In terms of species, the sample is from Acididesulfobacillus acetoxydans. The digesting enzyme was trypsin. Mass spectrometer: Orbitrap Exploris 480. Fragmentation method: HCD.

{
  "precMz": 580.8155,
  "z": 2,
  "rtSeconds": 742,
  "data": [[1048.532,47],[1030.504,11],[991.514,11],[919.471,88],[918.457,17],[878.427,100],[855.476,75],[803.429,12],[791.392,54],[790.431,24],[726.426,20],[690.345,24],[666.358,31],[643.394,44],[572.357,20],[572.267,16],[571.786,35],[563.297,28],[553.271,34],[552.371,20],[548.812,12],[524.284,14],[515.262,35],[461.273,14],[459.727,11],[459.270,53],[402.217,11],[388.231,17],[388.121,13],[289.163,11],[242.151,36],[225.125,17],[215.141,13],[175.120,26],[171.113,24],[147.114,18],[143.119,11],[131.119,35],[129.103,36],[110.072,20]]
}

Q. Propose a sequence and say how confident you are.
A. IQEM(ox)ALAVNR, 0.99

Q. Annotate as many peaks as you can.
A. y1 = 175.120 | b2-NH3 = 225.125 | b2 = 242.151 | y2 = 289.163 | y3 = 388.231 | y4 = 459.270 | y9-H2O(2+) = 515.262 | precursor-CH4SO(2+) = 548.812 | y5 = 572.357 | y6 = 643.394 | y7-CH4SO = 726.426 | y7 = 790.431 | y8-CH4SO = 855.476 | y8 = 919.471 | y9-NH3 = 1030.504

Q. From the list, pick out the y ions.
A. y1, y2, y3, y4, y5, y6, y7 and y8.